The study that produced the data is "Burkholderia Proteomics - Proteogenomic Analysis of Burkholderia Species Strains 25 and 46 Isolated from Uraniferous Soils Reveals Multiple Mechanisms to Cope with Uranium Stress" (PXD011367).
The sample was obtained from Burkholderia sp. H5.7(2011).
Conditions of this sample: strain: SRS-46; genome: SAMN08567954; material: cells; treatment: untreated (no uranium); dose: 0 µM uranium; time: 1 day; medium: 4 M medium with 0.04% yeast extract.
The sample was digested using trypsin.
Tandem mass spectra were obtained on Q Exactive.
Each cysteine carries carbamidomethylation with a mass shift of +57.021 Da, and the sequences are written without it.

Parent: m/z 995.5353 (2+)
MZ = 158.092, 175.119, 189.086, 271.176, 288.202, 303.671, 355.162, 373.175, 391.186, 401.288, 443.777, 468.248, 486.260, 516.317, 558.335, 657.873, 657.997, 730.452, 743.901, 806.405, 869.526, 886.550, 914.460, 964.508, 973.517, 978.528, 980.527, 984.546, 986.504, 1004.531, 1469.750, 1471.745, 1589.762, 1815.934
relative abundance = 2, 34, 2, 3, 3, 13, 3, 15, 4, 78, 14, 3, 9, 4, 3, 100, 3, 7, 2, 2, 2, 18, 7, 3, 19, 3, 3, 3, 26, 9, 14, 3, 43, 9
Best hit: STTTIGDAEIDRTLDILR
Posterior probability: 99%
PTMs: none | Molecular formula: C83H144N24O32 | Matched intensity: 81% | Bond coverage: 10 of 17 | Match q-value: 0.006 | Order not shown by the fragments: S1-T2, G6-D7, A8-D11, T13-L14
What each peak is: 158.092 [y1-NH3]; 175.119 [y1]; 189.086 [b2]; 271.176 [y2-NH3]; 288.202 [y2]; 373.175 [b4-H2O]; 391.186 [b4]; 401.288 [y3]; 486.260 [b5-H2O]; 516.317 [y4]; 657.873 [y11^2+]; 730.452 [y6]; 743.901 [y13^2+]; 869.526 [y7-NH3]; 886.550 [y7]; 984.546 [y8-NH3]; 986.504 [precursor-H2O^2+]; 1469.750 [y13-NH3]; 1589.762 [b15]; 1815.934 [b17]